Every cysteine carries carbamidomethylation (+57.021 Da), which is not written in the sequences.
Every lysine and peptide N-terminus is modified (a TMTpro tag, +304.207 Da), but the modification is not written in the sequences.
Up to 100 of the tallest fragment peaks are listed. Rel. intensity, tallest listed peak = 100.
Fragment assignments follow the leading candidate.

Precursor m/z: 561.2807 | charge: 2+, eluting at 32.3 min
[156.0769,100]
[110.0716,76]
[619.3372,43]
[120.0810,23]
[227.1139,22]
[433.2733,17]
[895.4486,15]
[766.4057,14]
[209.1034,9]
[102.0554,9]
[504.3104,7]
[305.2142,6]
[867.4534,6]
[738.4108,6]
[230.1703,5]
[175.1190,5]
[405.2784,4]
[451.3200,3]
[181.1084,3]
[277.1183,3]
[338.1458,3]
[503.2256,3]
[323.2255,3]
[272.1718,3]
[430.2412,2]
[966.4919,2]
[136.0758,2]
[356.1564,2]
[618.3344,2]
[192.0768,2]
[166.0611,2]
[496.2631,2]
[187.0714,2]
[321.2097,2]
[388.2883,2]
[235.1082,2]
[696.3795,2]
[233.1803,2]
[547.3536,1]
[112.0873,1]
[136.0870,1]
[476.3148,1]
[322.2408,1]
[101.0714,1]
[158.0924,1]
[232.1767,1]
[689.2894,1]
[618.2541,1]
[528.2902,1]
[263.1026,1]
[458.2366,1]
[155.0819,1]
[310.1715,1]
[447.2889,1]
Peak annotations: 156.0769 is y1; 227.1139 is y2; 356.1564 is y3; 503.2256 is y4; 618.2541 is y5; 689.2894 is y6; 433.2733 is b1; 504.3104 is b2; 619.3372 is b3; 766.4057 is b4; 895.4486 is b5; 966.4919 is b6; 209.1034 is y2-H2O; 338.1458 is y3-H2O; 405.2784 is a1; 476.3148 is a2; 738.4108 is a4; 867.4534 is a5; 187.0714 is int(AD); 235.1082 is int(DF-CO); 263.1026 is int(DF); 277.1183 is int(FE); 101.0714 is immonium Q; 102.0554 is immonium E; 110.0716 is immonium H; 120.0810 is immonium F; 305.2142 is intact tag
Assignment: QADFEAH
Probability correct: 0.99
Mods: only the fixed ones
Calculated mass: 1120.5474 Da
Share of listed intensity explained: 88%
Cleavages seen: 6 of 6
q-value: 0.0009
From protein: GMP synthase [glutamine-hydrolyzing] (GMPS, P49915)
Position in protein: 590-596
Protein's organism: Homo sapiens
Order taken from the database: none

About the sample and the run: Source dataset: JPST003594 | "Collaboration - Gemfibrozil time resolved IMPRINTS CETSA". This one is from Homo sapiens. Sample details: strain: PC3; fraction: 18. Digested with trypsin. Note that the data were acquired on Q Exactive with HCD fragmentation.